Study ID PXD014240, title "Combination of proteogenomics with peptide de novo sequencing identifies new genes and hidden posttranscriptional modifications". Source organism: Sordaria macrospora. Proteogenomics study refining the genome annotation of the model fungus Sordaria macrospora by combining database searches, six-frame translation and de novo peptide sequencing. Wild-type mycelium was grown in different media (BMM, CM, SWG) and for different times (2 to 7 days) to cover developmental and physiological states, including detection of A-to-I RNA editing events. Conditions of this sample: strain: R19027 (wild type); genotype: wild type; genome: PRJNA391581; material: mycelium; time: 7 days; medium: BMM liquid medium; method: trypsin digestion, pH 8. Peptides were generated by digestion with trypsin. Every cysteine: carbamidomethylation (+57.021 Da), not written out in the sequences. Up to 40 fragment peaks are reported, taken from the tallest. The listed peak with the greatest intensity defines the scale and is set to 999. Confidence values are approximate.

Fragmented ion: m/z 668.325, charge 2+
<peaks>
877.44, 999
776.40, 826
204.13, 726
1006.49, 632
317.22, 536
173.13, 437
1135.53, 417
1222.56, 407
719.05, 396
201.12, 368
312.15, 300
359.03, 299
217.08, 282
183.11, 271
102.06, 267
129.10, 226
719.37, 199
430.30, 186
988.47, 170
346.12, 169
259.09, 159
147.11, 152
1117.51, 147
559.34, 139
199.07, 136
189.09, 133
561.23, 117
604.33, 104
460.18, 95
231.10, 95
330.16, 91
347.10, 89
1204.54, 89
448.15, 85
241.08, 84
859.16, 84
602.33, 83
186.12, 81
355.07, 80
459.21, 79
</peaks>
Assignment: LSEETGCEILGK, probability 0.99
PTMs: only the fixed ones
Formula: C55H94N14O22S
Theoretical neutral mass: 1334.6388 Da
Matched intensity: 89%
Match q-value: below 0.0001
Protein match: Cysteine synthase 1 (SMACR_02214, A0A8S8ZU07)
Taxon: Sordaria macrospora
Precursor neutral mass: 1334.635 Da
Residues whose order the peaks leave open: none
Peaks accounted for:
102.06 → immonium E
129.10 → y1-H2O
147.11 → y1
173.13 → a2
183.11 → b2-H2O
186.12 → y2-H2O
189.09 → int. SE-CO
199.07 → int. SE-H2O
201.12 → b2
204.13 → y2
217.08 → int. SE
231.10 → int. ET
241.08 → int. EE-H2O
259.09 → int. EE
312.15 → b3-H2O
317.22 → y3
330.16 → b3
346.12 → int. SEE
347.10 → int. GCE
430.30 → y4
448.15 → int. ETGC
459.21 → b4
460.18 → int. GCEI
559.34 → y5
719.37 → y6
776.40 → y7
877.44 → y8
988.47 → y9-H2O
1006.49 → y9
1117.51 → y10-H2O
1135.53 → y10
1204.54 → y11-H2O
1222.56 → y11